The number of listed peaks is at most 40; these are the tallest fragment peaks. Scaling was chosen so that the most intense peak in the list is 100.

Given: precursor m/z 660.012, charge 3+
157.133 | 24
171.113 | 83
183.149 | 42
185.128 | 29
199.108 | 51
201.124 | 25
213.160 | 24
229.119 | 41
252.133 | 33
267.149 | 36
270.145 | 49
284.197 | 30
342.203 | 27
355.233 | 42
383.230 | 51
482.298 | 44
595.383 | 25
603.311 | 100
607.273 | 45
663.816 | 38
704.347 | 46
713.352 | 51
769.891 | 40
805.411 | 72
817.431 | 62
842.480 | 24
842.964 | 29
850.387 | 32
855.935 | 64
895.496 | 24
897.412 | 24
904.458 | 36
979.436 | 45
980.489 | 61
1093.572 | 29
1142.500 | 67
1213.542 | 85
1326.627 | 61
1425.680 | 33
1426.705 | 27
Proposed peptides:
1. GLPTAIVLAYEDKEEAMK | firm, 99%
Modifications: none
Elemental formula: C88H144N20O29S
Calculated mass: 1977.0129 Da
Backbone bonds with an ion: 11 of 17
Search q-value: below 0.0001
Source protein: Glycerol-3-phosphate dehydrogenase [NAD(P)+] (gpsA, O67555)
Location: 137-154
Species: Aquifex aeolicus
Measured neutral mass: 1977.014 Da
Residues the ladder does not order: G1-L2, D12-K13, E14-K18
Peak identities:
- 157.13: internal-AI-CO
- 171.11: b2
- 185.13: internal-AI
- 199.11: internal-PT
- 213.16: internal-IV
- 252.13: internal-PTA-H2O
- 270.15: internal-PTA
- 284.20: internal-AIV
- 383.23: internal-LPTA
- 482.30: internal-PTAIV
- 595.38: internal-PTAIVL
- 603.31: y16^3
- 607.27: y5
- 663.82: y11^2
- 704.35: y12-H2O^2
- 713.35: y12^2
- 769.89: y13^2
- 805.41: y14^2
- 850.39: y7
- 855.94: y15^2
- 904.46: y16^2
- 979.44: y8
- 1142.50: y9
- 1213.54: y10
- 1326.63: y11
- 1425.68: y12

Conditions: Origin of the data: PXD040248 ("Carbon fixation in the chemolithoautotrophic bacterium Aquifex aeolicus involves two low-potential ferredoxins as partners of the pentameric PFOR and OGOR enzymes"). The biological material was derived from Aquifex aeolicus. Cleavage enzyme: trypsin. Acquired on Q Exactive with HCD.